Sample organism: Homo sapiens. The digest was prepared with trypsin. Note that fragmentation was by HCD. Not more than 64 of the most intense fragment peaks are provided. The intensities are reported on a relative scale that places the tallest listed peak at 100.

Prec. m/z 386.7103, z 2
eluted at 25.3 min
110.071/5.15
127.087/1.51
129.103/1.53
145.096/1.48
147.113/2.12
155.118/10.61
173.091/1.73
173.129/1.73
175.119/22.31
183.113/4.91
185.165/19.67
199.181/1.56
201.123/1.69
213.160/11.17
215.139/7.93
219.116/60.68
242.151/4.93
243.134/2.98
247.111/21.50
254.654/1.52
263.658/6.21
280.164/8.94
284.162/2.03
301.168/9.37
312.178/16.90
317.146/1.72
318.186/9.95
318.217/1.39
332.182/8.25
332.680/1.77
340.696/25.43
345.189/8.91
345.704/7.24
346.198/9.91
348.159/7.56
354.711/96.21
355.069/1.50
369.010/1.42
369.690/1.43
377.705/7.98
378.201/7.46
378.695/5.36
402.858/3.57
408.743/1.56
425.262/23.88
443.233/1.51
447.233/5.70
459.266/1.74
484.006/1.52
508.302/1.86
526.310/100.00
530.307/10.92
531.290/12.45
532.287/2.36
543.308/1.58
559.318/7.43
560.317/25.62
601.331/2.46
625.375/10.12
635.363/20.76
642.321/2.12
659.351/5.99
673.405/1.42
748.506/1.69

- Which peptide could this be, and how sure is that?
  #1 M(+15.99)VTLHR [0.98]

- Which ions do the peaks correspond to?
  110.071,immonium H
173.129,int VT-CO
175.119,y1
183.113,b2-CH4SO
201.123,int VT
215.139,int TL
219.116,a2
247.111,b2
254.654,y4-H2O²⁺
263.658,y4²⁺
284.162,b3-CH4SO
312.178,y2
348.159,b3
354.711,parent-CH4SO²⁺
377.705,parent-H2O²⁺
378.201,parent-NH3²⁺
425.262,y3
443.233,b4-H2O
508.302,y4-H2O
526.310,y4
625.375,y5

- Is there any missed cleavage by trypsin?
  No site was missed.

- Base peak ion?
  What appears at m/z 526.310 is y4, namely the last 4 residues (TLHR), charge 1+.